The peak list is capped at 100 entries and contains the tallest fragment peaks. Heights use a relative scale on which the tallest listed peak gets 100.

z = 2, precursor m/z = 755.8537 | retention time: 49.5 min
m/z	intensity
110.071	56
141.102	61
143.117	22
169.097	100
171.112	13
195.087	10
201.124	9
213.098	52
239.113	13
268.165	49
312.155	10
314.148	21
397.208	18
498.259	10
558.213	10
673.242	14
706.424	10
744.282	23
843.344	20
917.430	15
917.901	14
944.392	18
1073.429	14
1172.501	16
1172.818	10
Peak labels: H immonium 110.071 | int(AP-CO) 141.102 | a2 143.117 | int(AP) 169.097 | b2 171.112 | y2-H2O 195.087 | int(TV) 201.124 | y2 213.098 | int(TH) 239.113 | b3 268.165 | y3 314.148 | int(PAVE) 397.208 | y5 558.213 | y6 673.242 | y7 744.282 | y8 843.344 | y9 944.392 | y10 1073.429 | y11 1172.501
Candidate: VAPAVETVADDETHG 0.99
Mods: none | Elemental formula: C63H99N17O26 | Calculated mass: 1509.6947 Da | Mass error: -1.2 ppm | Bonds covered: 11 of 14 | Observed mass: 1509.693 Da

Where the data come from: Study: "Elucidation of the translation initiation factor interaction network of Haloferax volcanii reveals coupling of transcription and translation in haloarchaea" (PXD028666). The sample derives from Haloferax volcanii. Conditions of this sample: material: cytoplasmic extract, nickel affinity eluate; extract: His6-tag co-affinity isolation, tryptic digest. Enzyme: trypsin. The fragmentation method was HCD, and the measurements were made on LTQ Orbitrap Velos.